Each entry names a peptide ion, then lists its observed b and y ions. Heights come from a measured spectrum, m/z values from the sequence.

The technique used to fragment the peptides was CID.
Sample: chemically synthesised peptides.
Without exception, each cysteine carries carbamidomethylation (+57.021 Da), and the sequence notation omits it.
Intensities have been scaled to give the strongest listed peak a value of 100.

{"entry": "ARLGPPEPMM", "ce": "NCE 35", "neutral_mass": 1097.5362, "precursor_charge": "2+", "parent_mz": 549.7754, "ms2": {"228.146": [4, "b2"], "248.156": [1, "b5^2"], "281.099": [4, "y2"], "296.682": [2, "b6^2"], "341.230": [4, "b3"], "361.203": [1, "b7^2"], "378.152": [79, "y3"], "398.251": [15, "b4"], "409.730": [16, "b8^2"], "475.250": [42, "b9^2"], "495.304": [5, "b5"], "507.194": [3, "y4"], "514.257": [2, "y9^2"], "592.357": [3, "b6"], "604.247": [3, "y5"], "701.300": [13, "y6"], "721.399": [100, "b7"], "758.321": [4, "y7"], "818.452": [3, "b8"], "871.405": [6, "y8"], "949.492": [17, "b9"], "1027.506": [1, "y9"]}}

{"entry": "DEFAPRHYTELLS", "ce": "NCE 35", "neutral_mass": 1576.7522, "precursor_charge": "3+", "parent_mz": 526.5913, "ms2": {"219.134": [3, "y2"], "245.077": [6, "b2"], "332.218": [1, "y3"], "358.672": [1, "b6^2"], "392.145": [3, "b3"], "427.201": [13, "b7^2"], "431.719": [1, "y7^2"], "461.261": [2, "y4"], "463.182": [4, "b4"], "508.733": [58, "b8^2"], "558.296": [3, "y9^2"], "559.257": [1, "b9^2"], "560.235": [1, "b5"], "562.308": [1, "y5"], "593.814": [3, "y10^2"], "623.778": [8, "b10^2"], "667.349": [11, "y11^2"], "680.320": [47, "b11^2"], "716.336": [1, "b6"], "725.372": [1, "y6"], "736.862": [100, "b12^2"], "853.395": [1, "b7"], "862.430": [1, "y7"], "1016.458": [1, "b8"], "1018.532": [1, "y8"], "1115.584": [1, "y9"], "1117.506": [1, "b9"], "1246.549": [1, "b10"], "1359.633": [1, "b11"]}}

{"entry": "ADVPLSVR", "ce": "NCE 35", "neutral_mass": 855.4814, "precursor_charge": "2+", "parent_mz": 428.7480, "ms2": {"175.119": [1, "y1"], "187.071": [2, "b2"], "274.187": [1, "y2"], "286.140": [56, "b3"], "286.182": [56, "y5^2"], "335.716": [26, "y6^2"], "361.219": [3, "y3"], "383.193": [1, "b4"], "393.229": [1, "y7^2"], "474.303": [3, "y4"], "496.277": [2, "b5"], "571.356": [100, "y5"], "583.309": [1, "b6"], "670.425": [7, "y6"], "682.377": [1, "b7"], "785.452": [1, "y7"]}}

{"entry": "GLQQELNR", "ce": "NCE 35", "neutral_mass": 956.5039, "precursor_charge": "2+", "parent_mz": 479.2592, "ms2": {"171.113": [10, "b2"], "175.119": [8, "y1"], "266.148": [1, "y4^2"], "289.162": [38, "y2"], "299.171": [16, "b3"], "330.177": [1, "y5^2"], "394.206": [100, "y6^2"], "402.246": [34, "y3"], "427.230": [8, "b4"], "450.749": [3, "y7^2"], "531.289": [28, "y4"], "556.273": [17, "b5"], "659.347": [66, "y5"], "669.357": [19, "b6"], "783.400": [7, "b7"], "787.406": [20, "y6"]}}

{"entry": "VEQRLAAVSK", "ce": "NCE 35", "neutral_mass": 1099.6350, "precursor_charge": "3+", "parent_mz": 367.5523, "ms2": {"147.113": [1, "y1"], "167.110": [1, "y3^2"], "229.118": [19, "b2"], "234.145": [3, "y2"], "238.147": [1, "y5^2"], "257.143": [3, "b4^2"], "313.685": [3, "b5^2"], "333.213": [4, "y3"], "349.203": [15, "b6^2"], "357.177": [1, "b3"], "372.740": [2, "y7^2"], "384.722": [2, "b7^2"], "404.250": [14, "y4"], "434.256": [1, "b8^2"], "436.769": [100, "y8^2"], "475.287": [7, "y5"], "477.772": [1, "b9^2"], "501.291": [94, "y9^2"], "513.278": [2, "b4"], "588.372": [1, "y6"], "626.362": [1, "b5"], "697.399": [1, "b6"], "744.473": [1, "y7"], "768.436": [1, "b7"], "867.505": [1, "b8"]}}

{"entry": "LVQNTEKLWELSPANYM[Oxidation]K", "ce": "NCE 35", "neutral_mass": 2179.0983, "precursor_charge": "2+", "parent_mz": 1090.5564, "ms2": {"341.218": [1, "b3"], "455.261": [5, "b4"], "457.212": [9, "y3"], "534.755": [1, "y9^2"], "556.309": [7, "b5"], "571.254": [12, "y4"], "621.330": [2, "b10^2"], "627.795": [1, "y10^2"], "642.292": [4, "y5"], "677.872": [2, "b11^2"], "684.337": [2, "y11^2"], "685.352": [15, "b6"], "721.388": [6, "b12^2"], "739.344": [100, "y6"], "748.384": [3, "y12^2"], "805.433": [1, "b14^2"], "813.446": [11, "b7"], "826.376": [100, "y7"], "862.454": [3, "b15^2"], "863.429": [4, "y14^2"], "920.451": [12, "y15^2"], "926.531": [73, "b8"], "939.460": [47, "y8"], "943.986": [17, "b16^2"], "1034.014": [7, "y17^2"], "1068.503": [73, "y9"], "1112.610": [40, "b9"], "1241.652": [41, "b10"], "1254.582": [75, "y10"], "1354.737": [84, "b11"], "1367.666": [43, "y11"], "1441.769": [77, "b12"], "1495.761": [27, "y12"], "1538.821": [3, "b13"], "1609.858": [13, "b14"], "1624.804": [12, "y13"], "1723.901": [10, "b15"], "1725.852": [7, "y14"], "1839.895": [5, "y15"], "1886.965": [6, "b16"], "1967.953": [1, "y16"]}}

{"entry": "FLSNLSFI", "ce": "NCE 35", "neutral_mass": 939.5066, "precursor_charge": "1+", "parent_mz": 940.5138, "ms2": {"279.170": [3, "y2"], "348.192": [5, "b3"], "366.202": [1, "y3"], "462.235": [14, "b4"], "479.286": [1, "y4"], "575.319": [70, "b5"], "593.329": [7, "y5"], "662.351": [53, "b6"], "680.361": [19, "y6"], "793.445": [9, "y7"], "809.419": [100, "b7"]}}

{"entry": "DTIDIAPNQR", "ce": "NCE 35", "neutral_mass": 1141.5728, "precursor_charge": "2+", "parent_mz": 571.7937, "ms2": {"175.119": [1, "y1"], "217.082": [3, "b2"], "293.159": [1, "y5^2"], "303.178": [2, "y2"], "330.166": [3, "b3"], "349.701": [1, "y6^2"], "407.214": [1, "y7^2"], "417.220": [2, "y3"], "445.193": [20, "b4"], "463.756": [14, "y8^2"], "514.273": [91, "y4"], "514.280": [91, "y9^2"], "558.277": [54, "b5"], "585.310": [100, "y5"], "629.314": [45, "b6"], "698.394": [17, "y6"], "726.367": [1, "b7"], "813.421": [28, "y7"], "840.410": [1, "b8"], "926.505": [2, "y8"], "968.468": [1, "b9"]}}

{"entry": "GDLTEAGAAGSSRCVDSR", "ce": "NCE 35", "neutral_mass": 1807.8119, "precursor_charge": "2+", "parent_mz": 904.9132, "ms2": {"262.151": [19, "y2"], "286.140": [1, "b3"], "377.178": [1, "y3"], "387.187": [1, "b4"], "476.246": [1, "y4"], "512.235": [1, "y9^2"], "516.230": [1, "b5"], "547.754": [1, "y10^2"], "583.273": [1, "y11^2"], "587.267": [1, "b6"], "587.278": [1, "b13^2"], "611.783": [1, "y12^2"], "636.277": [2, "y5"], "644.289": [1, "b7"], "647.302": [13, "y13^2"], "667.294": [1, "b14^2"], "711.823": [1, "y14^2"], "715.326": [1, "b8"], "762.347": [2, "y15^2"], "774.341": [1, "b16^2"], "786.363": [1, "b9"], "792.378": [1, "y6"], "817.857": [1, "b17^2"], "818.889": [100, "y16^2"], "843.384": [1, "b10"], "876.402": [1, "y17^2"], "879.410": [1, "y7"], "930.416": [1, "b11"], "966.442": [1, "y8"], "1017.448": [1, "b12"], "1023.464": [1, "y9"], "1094.501": [1, "y10"], "1165.538": [1, "y11"], "1173.549": [2, "b13"], "1222.559": [1, "y12"], "1293.596": [1, "y13"], "1333.580": [1, "b14"], "1422.639": [1, "y14"], "1432.649": [1, "b15"], "1523.687": [1, "y15"], "1547.675": [60, "b16"], "1634.708": [1, "b17"], "1636.771": [1, "y16"]}}

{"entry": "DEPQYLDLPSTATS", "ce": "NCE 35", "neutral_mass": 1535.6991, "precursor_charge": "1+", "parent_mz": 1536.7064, "ms2": {"470.188": [1, "b4"], "563.267": [62, "y6"], "633.251": [3, "b5"], "676.351": [25, "y7"], "746.336": [6, "b6"], "791.378": [9, "y8"], "861.362": [6, "b7"], "904.462": [12, "y9"], "974.447": [100, "b8"], "1067.526": [7, "y10"], "1071.499": [6, "b9"], "1158.531": [1, "b10"], "1195.584": [1, "y11"], "1259.579": [18, "b11"], "1292.637": [31, "y12"], "1330.616": [19, "b12"], "1421.679": [1, "y13"], "1431.664": [5, "b13"]}}